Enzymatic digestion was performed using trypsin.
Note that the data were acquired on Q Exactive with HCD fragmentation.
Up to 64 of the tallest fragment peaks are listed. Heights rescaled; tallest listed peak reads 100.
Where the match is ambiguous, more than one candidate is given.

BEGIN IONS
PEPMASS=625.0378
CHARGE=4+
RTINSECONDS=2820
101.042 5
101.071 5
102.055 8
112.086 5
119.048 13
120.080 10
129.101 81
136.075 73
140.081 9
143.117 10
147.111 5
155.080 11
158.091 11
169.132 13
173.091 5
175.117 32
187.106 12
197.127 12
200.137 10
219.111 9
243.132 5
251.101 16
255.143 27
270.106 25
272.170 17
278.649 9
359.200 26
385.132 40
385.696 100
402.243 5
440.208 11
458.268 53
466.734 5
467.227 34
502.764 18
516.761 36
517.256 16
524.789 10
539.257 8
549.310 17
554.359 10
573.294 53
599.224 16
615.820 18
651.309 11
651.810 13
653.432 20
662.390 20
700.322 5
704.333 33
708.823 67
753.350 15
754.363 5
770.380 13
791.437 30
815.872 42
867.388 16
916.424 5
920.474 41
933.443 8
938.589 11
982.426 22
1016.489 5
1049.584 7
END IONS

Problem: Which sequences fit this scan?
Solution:
- RRGGEVDYVPGDDVDYMDVSPR (near certain)

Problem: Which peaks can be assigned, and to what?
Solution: {"imm E": 102.055, "imm R-NH3": 112.086, "imm Y": 136.075, "PG internal": 155.080, "y_1-NH3": 158.091, "VP-CO internal": 169.132, "y_1": 175.117, "VS internal": 187.106, "VP internal": 197.127, "y_2-NH3": 255.143, "PGD internal": 270.106, "y_2": 272.170, "b_5(2+)": 278.649, "y_3": 359.200, "PGDD internal": 385.132, "b_7(2+)": 385.696, "y_4": 458.268, "b_8(2+)": 467.227, "b_9(2+)": 516.761, "y_5": 573.294, "PGDDVD internal": 599.224, "b_12(2+)": 651.309, "b_12(2+) M+1": 651.810, "y_6": 704.333, "b_13(2+)": 708.823, "b_7": 770.380, "b_15(2+)": 815.872, "y_7": 867.388, "b_8-NH3": 916.424, "b_8": 933.443, "y_8": 982.426}
Likely co-fragmented peptide: EAKEELFNLR [z=2] - y_3 402.243, y_4 549.310, y_5 662.390, y_6 791.437, y_7 920.474